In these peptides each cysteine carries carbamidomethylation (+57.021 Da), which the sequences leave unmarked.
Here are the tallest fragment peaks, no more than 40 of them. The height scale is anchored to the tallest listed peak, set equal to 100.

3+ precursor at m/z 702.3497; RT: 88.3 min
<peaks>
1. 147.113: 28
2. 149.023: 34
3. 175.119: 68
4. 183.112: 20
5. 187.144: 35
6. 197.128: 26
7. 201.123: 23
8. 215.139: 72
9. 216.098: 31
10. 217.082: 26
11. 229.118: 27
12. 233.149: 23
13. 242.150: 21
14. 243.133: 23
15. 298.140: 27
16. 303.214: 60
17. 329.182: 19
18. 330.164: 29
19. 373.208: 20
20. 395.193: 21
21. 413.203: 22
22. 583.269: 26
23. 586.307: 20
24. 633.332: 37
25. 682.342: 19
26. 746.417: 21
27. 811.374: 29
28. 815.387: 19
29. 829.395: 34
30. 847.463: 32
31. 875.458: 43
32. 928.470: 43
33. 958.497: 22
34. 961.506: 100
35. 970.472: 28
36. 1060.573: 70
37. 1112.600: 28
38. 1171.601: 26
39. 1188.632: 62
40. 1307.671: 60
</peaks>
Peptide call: NHTGIFTQAIM[Oxidation]AETEAAKR (60%)
Observed mass: 2104.027 Da
Marked peaks: y1 (175.119) | y2 (303.214) | y8 (875.458) | b9 (970.472) | y6-H2O++ (329.182) | y9-CH4SO (958.497)

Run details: Sample organism: Schistosoma mansoni. Sample conditions: material: male posterior third (back end); time: adult, 45 days after mouse infection; sex: male. Proteins were cut into peptides with trypsin.